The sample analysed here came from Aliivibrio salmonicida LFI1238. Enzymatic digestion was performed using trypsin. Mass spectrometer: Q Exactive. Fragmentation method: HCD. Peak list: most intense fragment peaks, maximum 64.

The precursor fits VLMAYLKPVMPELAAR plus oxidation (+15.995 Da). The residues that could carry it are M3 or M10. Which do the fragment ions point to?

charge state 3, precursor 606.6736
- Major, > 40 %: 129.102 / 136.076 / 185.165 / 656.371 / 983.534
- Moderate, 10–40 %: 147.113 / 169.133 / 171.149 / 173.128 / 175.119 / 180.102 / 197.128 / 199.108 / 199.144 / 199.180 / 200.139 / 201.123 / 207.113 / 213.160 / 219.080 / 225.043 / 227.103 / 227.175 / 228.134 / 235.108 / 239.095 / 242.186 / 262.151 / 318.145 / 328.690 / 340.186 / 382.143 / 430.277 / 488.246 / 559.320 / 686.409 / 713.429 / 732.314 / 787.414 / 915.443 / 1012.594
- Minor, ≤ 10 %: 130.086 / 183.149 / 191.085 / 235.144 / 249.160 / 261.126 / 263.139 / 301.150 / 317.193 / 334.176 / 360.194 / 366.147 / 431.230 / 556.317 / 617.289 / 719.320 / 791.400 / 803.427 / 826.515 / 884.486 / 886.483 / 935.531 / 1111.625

M3, not M10, is consistent with b3 at 360.194, y7 at 787.414 and y9 at 983.534. It sits on M3: VLM[Oxidation]AYLKPVMPELAAR.

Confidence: 0.99
Assignments:
983.53  y9
656.37  y6
185.17  a2
136.08  imm(Y)
328.69  y6 2+
197.13  PV internal
175.12  y1
213.16  b2
382.14  M[Oxidation]AY internal
235.11  AY internal
430.28  y4
169.13  PV-CO internal
207.11  AY-CO internal
227.10  PE internal
559.32  y5
219.08  M[Oxidation]A internal
242.19  LK internal
787.41  y7
340.19  PEL internal
199.11  PE-CO internal
360.19  b3
431.23  b4
803.43  y14 2+
886.48  y8
1111.63  y10
261.13  LM[Oxidation] internal
191.09  M[Oxidation]A-CO internal
317.19  y3
556.32  y10 2+